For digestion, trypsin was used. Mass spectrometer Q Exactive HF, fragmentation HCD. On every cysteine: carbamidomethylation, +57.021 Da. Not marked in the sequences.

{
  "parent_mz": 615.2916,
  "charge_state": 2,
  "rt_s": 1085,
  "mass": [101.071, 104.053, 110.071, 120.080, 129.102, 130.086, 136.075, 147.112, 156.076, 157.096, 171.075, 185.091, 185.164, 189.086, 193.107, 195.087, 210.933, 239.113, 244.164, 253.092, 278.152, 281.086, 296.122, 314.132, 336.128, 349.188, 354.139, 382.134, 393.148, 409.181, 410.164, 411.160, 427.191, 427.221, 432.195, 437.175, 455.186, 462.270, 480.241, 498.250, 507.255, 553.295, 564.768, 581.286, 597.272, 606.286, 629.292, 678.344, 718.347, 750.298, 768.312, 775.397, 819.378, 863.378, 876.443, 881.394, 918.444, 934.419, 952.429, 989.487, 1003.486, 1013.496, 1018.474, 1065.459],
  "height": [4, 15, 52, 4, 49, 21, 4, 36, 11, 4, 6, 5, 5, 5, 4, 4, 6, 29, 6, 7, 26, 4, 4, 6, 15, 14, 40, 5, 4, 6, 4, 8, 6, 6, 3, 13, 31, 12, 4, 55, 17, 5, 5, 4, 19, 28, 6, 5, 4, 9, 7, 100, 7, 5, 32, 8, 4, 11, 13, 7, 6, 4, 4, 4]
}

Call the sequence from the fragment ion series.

The uncharged mass of the precursor at m/z 615.2916 (2+) is 1228.569 Da.

The y-ion series, read from the C-terminus, with a start of 19.018 (water plus a proton):
y1 147.112: +128.094 = K
y2 278.152: +131.040 = M
y3 349.188: +71.036 = A
y4 462.270: +113.082 = L/I
y6 678.344: +216.074 = a gap that fits D + T, or E + S (order open)
y7 775.397: +97.053 = P
y8 876.443: +101.046 = T
y9 1013.496: +137.053 = H
How far from the last y ion to MH+? 216.08 = a gap that fits D + T, or E + S (order open)

The b-ion series, read from the N-terminus, with a start of 1.007 (one proton):
b ion 354.139: +353.132 = an unassigned stretch
b ion 455.186: +101.047 = T
b ion 768.312: +313.126 = an unassigned stretch
b ion 881.394: +113.082 = L/I
b ion 952.429: +71.035 = A
Remainder from the last b ion to MH+ minus water: 259.14 = a gap that fits K + M (order open)

So far the sequence reads {216.08}HTP{216.074}LAMK, with masses in place of the unread parts. L = Leu or Ile.

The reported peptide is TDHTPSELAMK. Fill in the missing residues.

- TD: calculated 216.075, observed 216.08
- SE: calculated 216.075, observed 216.074
Its calculated mass is 1228.576 Da, and the precursor gives 1228.569.

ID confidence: 99%
What each peak is: 104.053 = M immonium, 110.071 = H immonium, 129.102 = y1-H2O, 130.086 = y1-NH3, 147.112 = y1, 157.096 = internal PS-CO, 185.091 = internal PS, 189.086 = a2, 239.113 = internal HT, 253.092 = internal DH, 278.152 = y2, 296.122 = internal PSE-H2O, 314.132 = internal PSE, 336.128 = b3-H2O, 349.188 = y3, 354.139 = b3, 427.191 = a4, 432.195 = b8-H2O++, 437.175 = b4-H2O, 455.186 = b4, 462.270 = y4, 498.250 = y9-H2O++, 507.255 = y9++, 564.768 = y10++, 606.286 = parent-H2O++, 629.292 = internal PSELAM, 678.344 = y6, 750.298 = b7-H2O, 768.312 = b7, 775.397 = y7, 863.378 = b8-H2O, 876.443 = y8, 881.394 = b8, 934.419 = b9-H2O, 952.429 = b9, 1013.496 = y9, 1065.459 = b10-H2O